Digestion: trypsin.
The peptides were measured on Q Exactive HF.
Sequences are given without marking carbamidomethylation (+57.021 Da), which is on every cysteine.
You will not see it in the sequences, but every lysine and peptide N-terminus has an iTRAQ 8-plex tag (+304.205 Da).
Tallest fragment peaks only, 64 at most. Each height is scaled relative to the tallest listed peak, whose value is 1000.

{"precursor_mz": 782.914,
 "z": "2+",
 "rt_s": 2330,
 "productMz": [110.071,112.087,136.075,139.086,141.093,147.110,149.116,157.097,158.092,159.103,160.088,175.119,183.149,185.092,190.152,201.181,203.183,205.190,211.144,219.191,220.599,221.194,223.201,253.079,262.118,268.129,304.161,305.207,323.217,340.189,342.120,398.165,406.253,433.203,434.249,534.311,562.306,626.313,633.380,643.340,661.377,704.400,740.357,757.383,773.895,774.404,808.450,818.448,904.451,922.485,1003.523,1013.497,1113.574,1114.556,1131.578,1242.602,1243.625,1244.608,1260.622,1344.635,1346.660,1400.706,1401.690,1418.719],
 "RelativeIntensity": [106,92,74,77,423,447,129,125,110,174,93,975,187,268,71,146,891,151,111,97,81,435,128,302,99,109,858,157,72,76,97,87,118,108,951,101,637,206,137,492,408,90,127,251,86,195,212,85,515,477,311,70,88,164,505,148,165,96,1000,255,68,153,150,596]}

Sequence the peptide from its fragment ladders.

The 2+ precursor at m/z 782.914 corresponds to a neutral mass of 1563.813 Da.

From a start of water plus a proton (19.018), the y ions read from the C-terminal end:
y1 175.119: +156.101 = R
y2 304.161: +129.042 = E
y3 433.203: +129.042 = E
y5 643.340: +210.137 = a gap, perhaps L/I + P
y6 757.383: +114.043 = N
y7 904.451: +147.068 = F
y8 1003.523: +99.072 = V
y9 1131.578: +128.055 = Q
Intact peptide (MH+) less the final y ion: 433.24 = E with the terminal +304.21

b series read N-terminus first; origin at a proton (1.007):
b 661.377: +660.370 = an unread stretch
b 808.450: +147.073 = F
b 922.485: +114.035 = N

The steps fix EQVFN[210.137 Da]EER, where a mass stands for residues that they leave open.

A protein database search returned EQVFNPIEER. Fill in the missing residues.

210.137 = PI (calculated 210.137)
Calculated mass 1563.820 Da; observed 1563.813 Da.

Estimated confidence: confident
Peak annotations:
* 112.087 = Imm-R-NH3
* 158.092 = y1-NH3
* 175.119 = y1
* 183.149 = int. PI-CO
* 211.144 = int. PI
* 262.118 = int. FN
* 304.161 = y2
* 340.189 = int. PIE
* 433.203 = y3
* 626.313 = y5-NH3
* 633.380 = a3
* 643.340 = y5
* 661.377 = b3
* 740.357 = y6-NH3
* 757.383 = y6
* 774.404 = prec-NH3++
* 808.450 = b4
* 904.451 = y7
* 922.485 = b5
* 1003.523 = y8
* 1113.574 = y9-H2O
* 1114.556 = y9-NH3
* 1131.578 = y9